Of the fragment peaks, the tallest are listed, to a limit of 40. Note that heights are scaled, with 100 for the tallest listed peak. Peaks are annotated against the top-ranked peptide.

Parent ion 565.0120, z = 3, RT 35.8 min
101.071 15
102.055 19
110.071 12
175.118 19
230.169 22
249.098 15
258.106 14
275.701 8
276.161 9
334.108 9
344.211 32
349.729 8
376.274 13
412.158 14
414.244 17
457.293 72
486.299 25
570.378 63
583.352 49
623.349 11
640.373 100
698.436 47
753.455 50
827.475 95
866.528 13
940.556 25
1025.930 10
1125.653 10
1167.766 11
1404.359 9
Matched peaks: 175.118: y1 | 276.161: y2 | 486.299: y4 | 583.352: y5 | 640.373: y6 | 753.455: y7 | 866.528: y8 | 344.211: b1 | 457.293: b2 | 570.378: b3 | 698.436: b4 | 827.475: b5 | 940.556: b6 | 623.349: y6-17 | 258.106: internal-QE | 101.071: Imm-Q | 102.055: Imm-E | 230.169: tag ion
Call: [TMT6plex]-NILQELLGPPITR
Match confidence: very strong
Close rivals: none in contention
Chemical formula: C74[13C]4H134N19[15N]O21
Mass error: +0.3 ppm
Matched intensity: 83%
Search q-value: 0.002
Protein: Eukaryotic translation initiation factor 4E nuclear import factor 1 (EIF4ENIF1, A0A8V0ZTU2)
Position in protein: 547-559
Precursor neutral mass: 1692.014 Da

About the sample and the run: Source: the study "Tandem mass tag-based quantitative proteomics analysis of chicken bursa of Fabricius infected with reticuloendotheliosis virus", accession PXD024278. Taxonomy: Gallus gallus. Recorded for this sample: strain: specific-pathogen-free chicken; material: bursa of Fabricius; fraction: 8. Protease for the digest: trypsin. Tandem mass spectra were obtained on Q Exactive Plus by means of HCD fragmentation.